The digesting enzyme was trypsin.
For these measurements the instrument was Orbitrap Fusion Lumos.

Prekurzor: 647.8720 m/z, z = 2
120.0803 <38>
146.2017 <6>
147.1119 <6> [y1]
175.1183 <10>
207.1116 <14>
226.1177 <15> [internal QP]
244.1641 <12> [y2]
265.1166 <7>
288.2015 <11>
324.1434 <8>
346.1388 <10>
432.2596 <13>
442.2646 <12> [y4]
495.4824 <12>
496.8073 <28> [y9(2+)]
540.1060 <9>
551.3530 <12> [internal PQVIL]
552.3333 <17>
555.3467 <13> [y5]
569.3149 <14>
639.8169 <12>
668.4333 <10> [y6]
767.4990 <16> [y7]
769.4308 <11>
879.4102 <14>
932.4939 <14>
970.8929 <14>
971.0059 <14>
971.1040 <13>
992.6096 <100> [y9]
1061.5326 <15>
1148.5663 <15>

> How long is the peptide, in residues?
Peptide length = 12 residues.

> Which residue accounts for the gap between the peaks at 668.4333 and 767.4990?
The spacing comes out at 99.0657. That corresponds to valine (V), residue mass 99.0684.

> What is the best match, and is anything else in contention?
SSQPQVILPTPK (99%)

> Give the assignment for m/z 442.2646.
The peak at m/z 442.2646 is the ion y4, which here means the last 4 residues (PTPK), charge 1+.

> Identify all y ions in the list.
y1, y2, y4, y5, y6, y7 and y9.

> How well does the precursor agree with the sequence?
The error is +0.2 ppm, given a calculated m/z of 647.8719.